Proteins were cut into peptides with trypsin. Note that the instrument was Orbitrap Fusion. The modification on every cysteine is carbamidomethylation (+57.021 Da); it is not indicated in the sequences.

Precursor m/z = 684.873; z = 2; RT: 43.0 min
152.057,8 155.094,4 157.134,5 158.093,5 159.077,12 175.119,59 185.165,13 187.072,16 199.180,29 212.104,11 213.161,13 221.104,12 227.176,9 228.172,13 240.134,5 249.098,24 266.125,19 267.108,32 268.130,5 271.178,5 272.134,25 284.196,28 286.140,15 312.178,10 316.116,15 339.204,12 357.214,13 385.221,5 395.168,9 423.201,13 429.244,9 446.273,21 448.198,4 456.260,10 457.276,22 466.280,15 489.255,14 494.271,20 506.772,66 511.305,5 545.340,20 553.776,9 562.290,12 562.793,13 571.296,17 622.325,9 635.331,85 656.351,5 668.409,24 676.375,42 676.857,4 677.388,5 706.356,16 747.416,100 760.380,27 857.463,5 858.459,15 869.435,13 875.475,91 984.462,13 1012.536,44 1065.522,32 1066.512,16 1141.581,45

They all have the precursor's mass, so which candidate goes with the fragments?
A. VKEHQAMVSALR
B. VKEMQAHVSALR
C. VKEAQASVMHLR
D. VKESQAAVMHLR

Candidate A: VKEHQAMVSALR. Matched b and y fragment ions: 15 for A, 10 for B, 8 for C and 8 for D.

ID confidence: 99%
Fragment ions: y1-NH3 (158.093) | internal-SA (159.077) | y1 (175.119) | b2 (228.172) | internal-EH-H2O (249.098) | internal-HQ (266.125) | internal-EH (267.108) | y2-NH3 (271.178) | b3-H2O (339.204) | b3 (357.214) | internal-EHQ (395.168) | y4-NH3 (429.244) | y4 (446.273) | a4 (466.280) | b4 (494.271) | y9²⁺ (506.772) | y5 (545.340) | y10-H2O²⁺ (562.290) | y10-H2O²⁺ 13C (562.793) | y10²⁺ (571.296) | b5 (622.325) | y11²⁺ (635.331) | y6 (676.375) | y7 (747.416) | y8-H2O (857.463) | y8-NH3 (858.459) | y8 (875.475) | y9 (1012.536) | y10 (1141.581)